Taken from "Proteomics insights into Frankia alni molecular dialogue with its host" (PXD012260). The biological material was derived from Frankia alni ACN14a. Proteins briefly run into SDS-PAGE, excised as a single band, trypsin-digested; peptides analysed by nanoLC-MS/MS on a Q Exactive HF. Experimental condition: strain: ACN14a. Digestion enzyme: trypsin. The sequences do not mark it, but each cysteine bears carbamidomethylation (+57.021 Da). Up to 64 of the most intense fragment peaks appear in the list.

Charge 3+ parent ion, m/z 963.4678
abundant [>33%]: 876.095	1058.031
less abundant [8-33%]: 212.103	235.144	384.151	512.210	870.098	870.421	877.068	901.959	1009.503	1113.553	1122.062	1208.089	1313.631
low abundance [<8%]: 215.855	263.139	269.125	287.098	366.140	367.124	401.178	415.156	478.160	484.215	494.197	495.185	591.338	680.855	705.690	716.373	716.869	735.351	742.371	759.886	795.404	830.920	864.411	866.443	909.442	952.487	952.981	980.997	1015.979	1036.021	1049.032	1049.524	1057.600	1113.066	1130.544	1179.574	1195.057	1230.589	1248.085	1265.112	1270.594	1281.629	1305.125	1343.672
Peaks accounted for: {"y14^2+": 680.855, "y15^2+": 716.373, "y16^2+": 759.886, "y17^2+": 795.404, "y18^2+": 830.920, "y19^2+": 866.443, "y20^2+": 901.959, "y21^2+": 952.487, "y22^2+": 980.997, "y23^2+": 1009.503, "y24^2+": 1058.031, "y25^2+": 1122.062, "y26^2+": 1179.574, "y27^2+": 1208.089, "y28^2+": 1265.112, "y29^2+": 1313.631, "y29^3+": 876.095, "b2": 263.139, "y14-NH3": 1343.672, "y24-H2O^2+": 1049.032, "y24-NH3^2+": 1049.524, "y25-H2O^2+": 1113.066, "y25-NH3^2+": 1113.553, "y29-NH3^2+": 1305.125, "a2": 235.144, "int. PN": 212.103, "int. PNG": 269.125, "int. NGD": 287.098, "int. PNGD": 384.151, "int. NGDQ": 415.156, "int. PNGDQ": 512.210, "y15^2+ M+1": 716.869, "y21^2+ M+1": 952.981}
Rank 1: YVPNGDQPGGTAAAASAPTATTANGSATGRR (firm, 99%)
Modified residues: none
Formula: C118H190N40O45
Theoretical neutral mass: 2887.3809 Da
Explained intensity: 79%
Bonds covered: 16 of 30
Organism: Frankia alni
Precursor neutral mass: 2887.382 Da
Residues whose order the peaks leave open: Y1-V2, P18-R31